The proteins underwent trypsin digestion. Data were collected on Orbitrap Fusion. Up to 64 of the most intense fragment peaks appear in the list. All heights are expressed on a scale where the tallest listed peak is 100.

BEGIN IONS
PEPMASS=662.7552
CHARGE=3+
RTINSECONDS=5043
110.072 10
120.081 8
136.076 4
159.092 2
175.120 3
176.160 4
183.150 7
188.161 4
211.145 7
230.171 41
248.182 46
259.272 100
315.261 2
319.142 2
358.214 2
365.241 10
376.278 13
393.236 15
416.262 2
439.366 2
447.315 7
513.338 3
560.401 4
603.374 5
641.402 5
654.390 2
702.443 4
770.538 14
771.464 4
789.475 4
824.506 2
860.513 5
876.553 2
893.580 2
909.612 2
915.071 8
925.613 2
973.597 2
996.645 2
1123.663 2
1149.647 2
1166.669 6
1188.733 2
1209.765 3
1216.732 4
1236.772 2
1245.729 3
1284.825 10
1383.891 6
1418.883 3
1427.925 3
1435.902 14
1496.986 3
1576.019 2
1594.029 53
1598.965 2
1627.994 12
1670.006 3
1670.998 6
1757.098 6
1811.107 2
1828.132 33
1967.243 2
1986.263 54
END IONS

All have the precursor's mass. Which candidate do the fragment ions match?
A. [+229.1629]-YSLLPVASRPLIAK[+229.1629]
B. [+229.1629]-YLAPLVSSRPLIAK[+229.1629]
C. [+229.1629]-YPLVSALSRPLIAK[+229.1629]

C: [+229.1629]-YPLVSALSRPLIAK[+229.1629].

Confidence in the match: high
Fragment matches:
136.076: Y immonium
230.171: intact tag
365.241: a1
376.278: y1
393.236: b1
447.315: y2
560.401: y3
603.374: b3
702.443: b4
770.538: y5
771.464: b5-H2O
789.475: b5
860.513: b6
909.612: y6-NH3
973.597: b7
996.645: y7-NH3
1188.733: a9
1216.732: b9
1284.825: y10
1383.891: y11
1496.986: y12
1576.019: y13-H2O
1594.029: y13
1986.263: precursor